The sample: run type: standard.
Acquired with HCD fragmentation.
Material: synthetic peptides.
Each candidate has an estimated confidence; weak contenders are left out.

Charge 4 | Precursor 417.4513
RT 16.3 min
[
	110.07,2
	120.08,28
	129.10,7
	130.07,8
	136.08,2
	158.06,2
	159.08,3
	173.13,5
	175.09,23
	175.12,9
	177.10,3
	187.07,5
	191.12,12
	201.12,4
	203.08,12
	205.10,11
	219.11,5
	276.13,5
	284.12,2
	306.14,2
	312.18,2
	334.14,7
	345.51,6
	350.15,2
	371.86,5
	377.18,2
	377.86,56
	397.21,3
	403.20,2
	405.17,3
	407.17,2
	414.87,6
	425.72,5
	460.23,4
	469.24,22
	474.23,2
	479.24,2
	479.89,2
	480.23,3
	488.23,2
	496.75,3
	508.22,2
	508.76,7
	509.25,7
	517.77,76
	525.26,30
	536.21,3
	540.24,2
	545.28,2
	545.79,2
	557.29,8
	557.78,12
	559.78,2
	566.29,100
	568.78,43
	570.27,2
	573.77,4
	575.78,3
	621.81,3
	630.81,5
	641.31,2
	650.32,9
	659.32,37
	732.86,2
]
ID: MAFGEPPSGHSTRHR
Confidence: 99%
Monoisotopic mass: 1665.7794 Da | Intensity explained: 76% | Bond coverage: 10 of 14 | Neutral mass: 1665.776 Da
Peaks accounted for: 175.12 (y1), 312.18 (y2), 397.21 (y6^2+), 425.72 (y7^2+), 469.24 (y8^2+), 517.77 (y9^2+), 345.51 (y9^3+), 566.29 (y10^2+), 377.86 (y10^3+), 630.81 (y11^2+), 659.32 (y12^2+), 732.86 (y13^2+), 203.08 (b2), 350.15 (b3), 407.17 (b4), 460.23 (y8-H2O^2+), 508.76 (y9-H2O^2+), 509.25 (y9-NH3^2+), 557.29 (y10-H2O^2+), 557.78 (y10-NH3^2+), 621.81 (y11-H2O^2+), 650.32 (y12-H2O^2+), 175.09 (a2), 159.08 (GE-CO internal), 177.10 (FG-CO internal), 187.07 (GE internal), 191.12 (AF-CO internal), 205.10 (FG internal), 219.11 (AF internal), 276.13 (AFG internal), 284.12 (GEP internal), 334.14 (FGE internal), 405.17 (AFGE internal), 110.07 (imm H), 120.08 (imm F)